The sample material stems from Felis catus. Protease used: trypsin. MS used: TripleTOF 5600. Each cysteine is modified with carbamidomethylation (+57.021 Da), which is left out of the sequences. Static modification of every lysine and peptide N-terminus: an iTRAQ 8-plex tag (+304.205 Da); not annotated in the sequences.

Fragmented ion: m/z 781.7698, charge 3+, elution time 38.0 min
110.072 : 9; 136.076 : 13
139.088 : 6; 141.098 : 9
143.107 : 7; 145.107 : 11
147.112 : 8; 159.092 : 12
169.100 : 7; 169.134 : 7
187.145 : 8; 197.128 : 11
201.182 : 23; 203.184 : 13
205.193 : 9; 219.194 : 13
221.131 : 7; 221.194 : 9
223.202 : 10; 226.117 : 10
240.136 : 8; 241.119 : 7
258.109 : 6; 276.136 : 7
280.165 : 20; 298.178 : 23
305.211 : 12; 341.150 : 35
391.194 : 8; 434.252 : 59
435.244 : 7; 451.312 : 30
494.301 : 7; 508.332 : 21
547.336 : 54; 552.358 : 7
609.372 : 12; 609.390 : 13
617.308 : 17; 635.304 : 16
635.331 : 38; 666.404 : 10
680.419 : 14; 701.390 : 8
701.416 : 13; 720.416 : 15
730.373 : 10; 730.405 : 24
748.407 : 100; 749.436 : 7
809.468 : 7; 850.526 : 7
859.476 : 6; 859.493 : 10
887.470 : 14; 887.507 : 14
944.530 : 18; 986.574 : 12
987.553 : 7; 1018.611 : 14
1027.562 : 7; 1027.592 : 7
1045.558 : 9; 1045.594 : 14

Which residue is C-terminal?
Lysine, i.e. K.

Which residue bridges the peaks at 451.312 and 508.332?
The separation is 57.020, consistent with glycine (G) at residue mass 57.021.

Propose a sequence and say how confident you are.
EGGSIPVTLTFQEATGK
Est. probability: 0.99

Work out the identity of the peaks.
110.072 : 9 n/a; 136.076 : 13 n/a
139.088 : 6 n/a; 141.098 : 9 n/a
143.107 : 7 n/a; 145.107 : 11 n/a
147.112 : 8 n/a; 159.092 : 12 n/a
169.100 : 7 n/a; 169.134 : 7 n/a
187.145 : 8 n/a; 197.128 : 11 n/a
201.182 : 23 n/a; 203.184 : 13 n/a
205.193 : 9 n/a; 219.194 : 13 n/a
221.131 : 7 n/a; 221.194 : 9 n/a
223.202 : 10 n/a; 226.117 : 10 n/a
240.136 : 8 n/a; 241.119 : 7 n/a
258.109 : 6 n/a; 276.136 : 7 n/a
280.165 : 20 n/a; 298.178 : 23 n/a
305.211 : 12 intact tag; 341.150 : 35 n/a
391.194 : 8 n/a; 434.252 : 59 b1
435.244 : 7 n/a; 451.312 : 30 y1
494.301 : 7 n/a; 508.332 : 21 y2
547.336 : 54 n/a; 552.358 : 7 n/a
609.372 : 12 n/a; 609.390 : 13 y3
617.308 : 17 b4-H2O; 635.304 : 16 n/a
635.331 : 38 b4; 666.404 : 10 n/a
680.419 : 14 y4; 701.390 : 8 n/a
701.416 : 13 n/a; 720.416 : 15 a5
730.373 : 10 n/a; 730.405 : 24 b5-H2O
748.407 : 100 b5; 749.436 : 7 n/a
809.468 : 7 y5; 850.526 : 7 n/a
859.476 : 6 n/a; 859.493 : 10 n/a
887.470 : 14 n/a; 887.507 : 14 n/a
944.530 : 18 b7; 986.574 : 12 n/a
987.553 : 7 n/a; 1018.611 : 14 n/a
1027.562 : 7 b8-H2O; 1027.592 : 7 n/a
1045.558 : 9 n/a; 1045.594 : 14 b8

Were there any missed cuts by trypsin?
Zero.